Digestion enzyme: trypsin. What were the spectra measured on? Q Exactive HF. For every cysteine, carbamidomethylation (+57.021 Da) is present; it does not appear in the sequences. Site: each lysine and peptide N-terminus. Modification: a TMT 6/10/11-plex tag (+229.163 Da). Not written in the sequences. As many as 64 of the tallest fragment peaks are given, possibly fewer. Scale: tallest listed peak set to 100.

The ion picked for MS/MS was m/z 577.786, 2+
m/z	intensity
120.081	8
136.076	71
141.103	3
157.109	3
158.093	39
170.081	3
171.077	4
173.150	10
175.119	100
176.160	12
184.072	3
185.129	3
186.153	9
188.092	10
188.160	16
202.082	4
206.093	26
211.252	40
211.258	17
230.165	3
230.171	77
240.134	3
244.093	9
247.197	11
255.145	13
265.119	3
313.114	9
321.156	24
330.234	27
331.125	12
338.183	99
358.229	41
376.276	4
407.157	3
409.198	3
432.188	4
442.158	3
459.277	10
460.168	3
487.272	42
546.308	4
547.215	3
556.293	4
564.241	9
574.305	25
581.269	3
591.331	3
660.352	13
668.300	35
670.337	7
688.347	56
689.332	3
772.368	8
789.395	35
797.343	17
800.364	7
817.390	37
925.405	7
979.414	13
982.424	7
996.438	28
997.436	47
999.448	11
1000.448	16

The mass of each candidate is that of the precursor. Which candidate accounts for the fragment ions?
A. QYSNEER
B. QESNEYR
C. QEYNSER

B, that is, QESNEYR.

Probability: 99%
What each peak is:
175.119 y1
338.183 y2
581.269 y4
668.300 y5
797.343 y6
358.229 b1
487.272 b2
574.305 b3
688.347 b4
817.390 b5
157.109 y1-H2O
158.093 y1-NH3
321.156 y2-NH3
564.241 y4-NH3
556.293 b3-H2O
670.337 b4-H2O
800.364 b5-NH3
330.234 a1
459.277 a2
546.308 a3
660.352 a4
789.395 a5
184.072 int. SN-H2O
202.082 int. SN
244.093 int. NE
313.114 int. ESN-H2O
331.125 int. ESN
407.157 int. NEY
460.168 int. ESNE
136.076 imm Y
230.171 cleaved tag